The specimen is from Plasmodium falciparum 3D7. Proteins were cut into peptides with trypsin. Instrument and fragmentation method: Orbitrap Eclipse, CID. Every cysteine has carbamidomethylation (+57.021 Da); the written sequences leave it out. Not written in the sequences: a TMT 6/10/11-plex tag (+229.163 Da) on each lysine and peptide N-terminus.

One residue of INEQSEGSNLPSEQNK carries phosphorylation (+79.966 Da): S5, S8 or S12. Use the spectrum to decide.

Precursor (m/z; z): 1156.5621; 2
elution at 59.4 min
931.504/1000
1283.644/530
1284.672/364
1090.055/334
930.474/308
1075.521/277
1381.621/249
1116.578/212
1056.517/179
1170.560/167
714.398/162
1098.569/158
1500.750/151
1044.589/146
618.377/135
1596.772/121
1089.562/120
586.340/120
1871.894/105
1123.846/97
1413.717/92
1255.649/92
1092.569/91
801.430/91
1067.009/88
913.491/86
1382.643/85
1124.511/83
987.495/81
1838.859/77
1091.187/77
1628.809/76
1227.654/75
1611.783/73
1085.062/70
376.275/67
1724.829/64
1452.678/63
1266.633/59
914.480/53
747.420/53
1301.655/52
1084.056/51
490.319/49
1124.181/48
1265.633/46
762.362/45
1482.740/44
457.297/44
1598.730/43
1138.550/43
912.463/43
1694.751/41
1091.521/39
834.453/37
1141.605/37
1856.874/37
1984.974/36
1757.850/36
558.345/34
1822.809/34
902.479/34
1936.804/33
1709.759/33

Fits S8, not S5: b5 at 801.430, b6 at 930.474 and y10 at 1382.643. The observation of y6 at 931.504, y7 at 1044.589 and b10 at 1381.621 is consistent with S8 and inconsistent with S12. The position is S8, as in INEQSEGS(ph)NLPSEQNK.

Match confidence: high
Annotated peaks: y1 (376.28), y2 (490.32), y3 (618.38), y4 (747.42), y5 (834.45), y6 (931.50), y7 (1044.59), y10 (1382.64), y12 (1598.73), b2 (457.30), b3 (586.34), b4 (714.40), b5 (801.43), b6 (930.47), b7 (987.50), b10 (1381.62), b13 (1694.75), b14 (1822.81), y6-H2O (913.49), y6-NH3 (914.48), y8-NH3 (1141.61), y9-H3PO4 (1227.65), y10-H3PO4 (1284.67), y11-H3PO4 (1413.72), y12-H3PO4 (1500.75), y13-H3PO4 (1628.81), y13-NH3 (1709.76), y14-H3PO4 (1757.85), y15-H3PO4 (1871.89), b6-H2O (912.46), b8-H3PO4 (1056.52), b9-H3PO4 (1170.56), b10-H3PO4 (1283.64), b13-H3PO4 (1596.77), b14-H3PO4 (1724.83), b15-H3PO4 (1838.86), a3 (558.35), a6 (902.48)